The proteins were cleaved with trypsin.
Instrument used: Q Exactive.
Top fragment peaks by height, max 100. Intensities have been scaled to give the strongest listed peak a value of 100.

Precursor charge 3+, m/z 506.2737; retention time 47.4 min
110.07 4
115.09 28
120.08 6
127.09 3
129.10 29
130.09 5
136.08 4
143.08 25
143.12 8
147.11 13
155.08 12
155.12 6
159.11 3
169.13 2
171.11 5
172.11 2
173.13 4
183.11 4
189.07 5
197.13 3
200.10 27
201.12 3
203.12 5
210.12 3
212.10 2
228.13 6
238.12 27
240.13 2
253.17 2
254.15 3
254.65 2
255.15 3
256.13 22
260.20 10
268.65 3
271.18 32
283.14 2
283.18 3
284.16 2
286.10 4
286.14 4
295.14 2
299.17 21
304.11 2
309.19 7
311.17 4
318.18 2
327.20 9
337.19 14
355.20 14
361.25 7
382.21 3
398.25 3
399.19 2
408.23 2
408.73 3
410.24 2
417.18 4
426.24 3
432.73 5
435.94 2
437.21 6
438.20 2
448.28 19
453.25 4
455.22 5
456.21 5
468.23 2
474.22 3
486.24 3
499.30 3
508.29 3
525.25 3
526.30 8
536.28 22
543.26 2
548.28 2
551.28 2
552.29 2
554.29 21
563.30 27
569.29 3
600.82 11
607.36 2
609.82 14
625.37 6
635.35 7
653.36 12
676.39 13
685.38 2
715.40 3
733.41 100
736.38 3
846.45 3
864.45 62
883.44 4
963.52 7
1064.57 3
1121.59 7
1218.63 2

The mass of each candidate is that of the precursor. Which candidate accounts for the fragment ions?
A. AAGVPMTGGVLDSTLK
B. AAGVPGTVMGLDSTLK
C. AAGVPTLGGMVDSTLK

B

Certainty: 0.99
Interpreted peaks:
  115.09 a2
  127.09 internal PG-CO
  129.10 y1-H2O
  130.09 y1-NH3
  143.08 b2
  143.12 internal GL-CO
  147.11 y1
  155.08 internal PG
  169.13 internal VP-CO
  171.11 internal GL
  172.11 a3
  173.13 internal TV-CO
  183.11 internal TV-H2O
  189.07 internal MG
  197.13 internal VP
  200.10 b3
  201.12 internal TV
  228.13 internal AGV
  238.12 internal PGT-H2O
  254.15 internal GVP
  256.13 internal PGT
  260.20 y2
  271.18 a4
  286.10 internal DST-H2O
  286.14 internal GLD
  299.17 b4
  304.11 internal DST
  311.17 internal GVPG
  355.20 internal VPGT
  361.25 y3
  417.18 internal MGLD
  432.73 y8^2
  448.28 y4
  453.25 b6
  486.24 internal PGTVM
  526.30 a7
  536.28 b7-H2O
  543.26 internal PGTVMG
  552.29 y11-H2O^2
  554.29 b7
  563.30 y5
  600.82 y12-H2O^2
  609.82 y12^2
  625.37 a8
  635.35 b8-H2O
  653.36 b8
  676.39 y6
  715.40 y7-H2O
  733.41 y7
  846.45 y8-H2O
  864.45 y8
  963.52 y9
  1064.57 y10
  1121.59 y11
  1218.63 y12